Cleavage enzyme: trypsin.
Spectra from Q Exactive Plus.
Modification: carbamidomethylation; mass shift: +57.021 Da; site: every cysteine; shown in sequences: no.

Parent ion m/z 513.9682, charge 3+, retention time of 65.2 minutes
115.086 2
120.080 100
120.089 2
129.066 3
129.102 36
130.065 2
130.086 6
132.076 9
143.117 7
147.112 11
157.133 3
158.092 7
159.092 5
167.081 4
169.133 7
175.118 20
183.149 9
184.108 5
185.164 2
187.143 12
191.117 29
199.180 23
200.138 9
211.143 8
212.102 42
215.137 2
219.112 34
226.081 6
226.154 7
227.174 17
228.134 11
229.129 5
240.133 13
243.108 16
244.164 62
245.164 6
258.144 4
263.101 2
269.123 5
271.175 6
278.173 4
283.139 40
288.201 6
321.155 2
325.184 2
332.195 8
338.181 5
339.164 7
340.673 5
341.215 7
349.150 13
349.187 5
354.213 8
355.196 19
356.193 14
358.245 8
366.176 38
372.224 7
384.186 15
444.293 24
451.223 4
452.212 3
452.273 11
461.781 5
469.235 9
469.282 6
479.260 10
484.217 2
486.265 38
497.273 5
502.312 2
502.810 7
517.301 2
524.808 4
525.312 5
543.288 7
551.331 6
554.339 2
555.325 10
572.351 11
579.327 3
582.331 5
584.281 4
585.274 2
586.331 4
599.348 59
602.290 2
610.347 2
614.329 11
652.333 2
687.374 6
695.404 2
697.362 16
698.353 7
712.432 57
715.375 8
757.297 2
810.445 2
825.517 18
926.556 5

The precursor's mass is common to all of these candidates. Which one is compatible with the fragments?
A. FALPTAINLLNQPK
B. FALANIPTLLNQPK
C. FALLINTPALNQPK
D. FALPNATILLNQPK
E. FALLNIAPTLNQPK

Candidate D: FALPNATILLNQPK.

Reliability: 99%
Peak identities: [(120.080, "imm(F)"), (244.164, "y2"), (599.348, "y5"), (712.432, "y6"), (212.102, "internal PN"), (283.139, "internal PNA"), (486.265, "y4"), (129.102, "y1-H2O"), (219.112, "b2"), (191.117, "a2"), (199.180, "internal IL-CO"), (355.196, "y3-NH3"), (825.517, "y7"), (227.174, "internal IL"), (697.362, "b7-H2O"), (243.108, "internal NQ"), (384.186, "internal PNAT"), (356.193, "internal LNQ"), (187.143, "internal TI-CO"), (614.329, "b6"), (147.112, "y1"), (228.134, "internal LN"), (200.138, "internal LN-CO"), (469.235, "y4-NH3"), (183.149, "internal LP-CO"), (332.195, "b3"), (211.143, "internal LP"), (354.213, "y3-H2O"), (715.375, "b7"), (341.215, "internal LLN"), (226.154, "y2-H2O"), (372.224, "y3"), (543.288, "b5"), (698.353, "b7-NH3"), (130.086, "y1-NH3"), (926.556, "y8"), (497.273, "internal PNATI"), (184.108, "internal PN-CO"), (586.331, "a6"), (215.137, "internal TI"), (695.404, "y6-NH3"), (325.184, "internal LPN"), (810.445, "b8-H2O")]